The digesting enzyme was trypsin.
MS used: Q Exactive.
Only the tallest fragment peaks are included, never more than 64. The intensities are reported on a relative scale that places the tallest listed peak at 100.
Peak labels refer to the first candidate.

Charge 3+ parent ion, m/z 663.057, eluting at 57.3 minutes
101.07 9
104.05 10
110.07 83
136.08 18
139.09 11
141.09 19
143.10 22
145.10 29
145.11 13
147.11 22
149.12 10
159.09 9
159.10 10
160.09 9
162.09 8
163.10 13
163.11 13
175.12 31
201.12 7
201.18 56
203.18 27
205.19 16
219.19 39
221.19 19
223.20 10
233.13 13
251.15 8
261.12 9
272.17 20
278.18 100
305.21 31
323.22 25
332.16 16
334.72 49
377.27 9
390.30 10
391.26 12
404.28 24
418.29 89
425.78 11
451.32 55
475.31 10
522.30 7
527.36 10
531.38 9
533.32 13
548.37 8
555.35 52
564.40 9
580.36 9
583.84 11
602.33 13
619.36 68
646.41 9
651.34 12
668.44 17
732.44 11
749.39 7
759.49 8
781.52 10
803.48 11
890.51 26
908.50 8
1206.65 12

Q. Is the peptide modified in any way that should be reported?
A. Yes. On the peptide: an iTRAQ 8-plex tag on the N-terminus.

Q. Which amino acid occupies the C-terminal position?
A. Arginine [R].

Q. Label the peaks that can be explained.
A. 278.18: b2++ | 418.29: b1 | 110.07: H immonium | 619.36: y5 | 555.35: b2 | 334.72: b3++ | 175.12: y1 | 890.51: y8 | 136.08: Y immonium | 668.44: b3 | 332.16: PYA internal | 602.33: y5-NH3 | 233.13: PY-CO internal | 391.26: b4++ | 1206.65: y11 | 583.84: b8-H2O++ | 732.44: y6 | 803.48: y7 | 425.78: b5-H2O++ | 781.52: b4 | 527.36: a2 | 390.30: a1 | 261.12: PY internal | 101.07: Q immonium | 251.15: HL internal | 201.12: IS internal | 522.30: y4

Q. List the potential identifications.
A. {"(+304.21)-IHLISTQSAIPYALR": "99%"}